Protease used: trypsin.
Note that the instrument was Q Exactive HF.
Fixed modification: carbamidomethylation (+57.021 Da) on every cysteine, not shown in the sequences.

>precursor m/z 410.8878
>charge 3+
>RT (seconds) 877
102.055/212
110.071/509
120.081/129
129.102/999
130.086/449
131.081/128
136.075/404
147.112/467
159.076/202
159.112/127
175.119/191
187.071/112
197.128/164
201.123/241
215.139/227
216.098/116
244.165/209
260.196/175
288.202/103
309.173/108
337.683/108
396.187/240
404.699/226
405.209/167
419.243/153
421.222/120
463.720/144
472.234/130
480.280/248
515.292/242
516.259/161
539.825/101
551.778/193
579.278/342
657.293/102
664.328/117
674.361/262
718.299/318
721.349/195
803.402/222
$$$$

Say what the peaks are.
[(147.11, "y1"), (260.20, "y2"), (480.28, "y4"), (309.17, "y5 2+"), (674.36, "y6"), (337.68, "y6 2+"), (803.40, "y7"), (516.26, "y9 2+"), (551.78, "y10 2+"), (404.70, "b8 2+"), (129.10, "y1-H2O"), (130.09, "y1-NH3"), (396.19, "b8-NH3 2+"), (405.21, "precursor-NH3 3+"), (159.08, "internal-AD-CO"), (187.07, "internal-AD"), (102.06, "imm. E"), (110.07, "imm. H"), (136.08, "imm. Y")]

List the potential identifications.
KADLEGHGYLK (0.99)